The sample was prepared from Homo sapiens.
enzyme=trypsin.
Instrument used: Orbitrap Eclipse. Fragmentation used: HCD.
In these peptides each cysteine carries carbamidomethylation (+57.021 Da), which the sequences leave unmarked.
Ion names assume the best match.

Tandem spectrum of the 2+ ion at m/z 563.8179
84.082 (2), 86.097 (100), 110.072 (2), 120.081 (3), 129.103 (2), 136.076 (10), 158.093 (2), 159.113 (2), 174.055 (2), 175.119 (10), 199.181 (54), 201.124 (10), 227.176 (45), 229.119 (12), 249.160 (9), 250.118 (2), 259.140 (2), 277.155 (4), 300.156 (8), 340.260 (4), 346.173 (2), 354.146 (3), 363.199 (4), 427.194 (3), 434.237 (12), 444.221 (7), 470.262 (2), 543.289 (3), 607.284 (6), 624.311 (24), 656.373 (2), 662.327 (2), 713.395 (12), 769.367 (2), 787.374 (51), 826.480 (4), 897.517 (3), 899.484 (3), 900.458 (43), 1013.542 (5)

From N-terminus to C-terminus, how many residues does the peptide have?
The peptide has 9 residues.

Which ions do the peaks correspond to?
y1 +R = 175.12; y3 +ST = 363.20; y4 +A = 434.24; y5 +W[+3.9949] = 624.31; y6 +Y = 787.37; y7 +I = 900.46; y8 +L = 1013.54; b2 +LL = 227.18; b3 +I = 340.26; y1-NH3 = 158.09; y2-NH3 = 259.14; y3-NH3 = 346.17; y5-NH3 = 607.28; y6-H2O = 769.37; a2 = 199.18; internal-IY-CO = 249.16; internal-IY = 277.16; internal-YW[+3.9949] = 354.15; immonium L/I = 86.10; immonium Y = 136.08

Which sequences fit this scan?
LLIYW[+3.9949]ASTR (prob. 0.90)

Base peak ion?
The peak at m/z 86.097 is assigned to immonium L/I, which represents the immonium ion of leucine or isoleucine.

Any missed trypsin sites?
None.

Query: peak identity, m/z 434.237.
The signal at m/z 434.237 is annotated y4: the last 4 residues (ASTR), charge 1+.

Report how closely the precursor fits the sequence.
Calc. m/z 563.8164, error +2.7 ppm.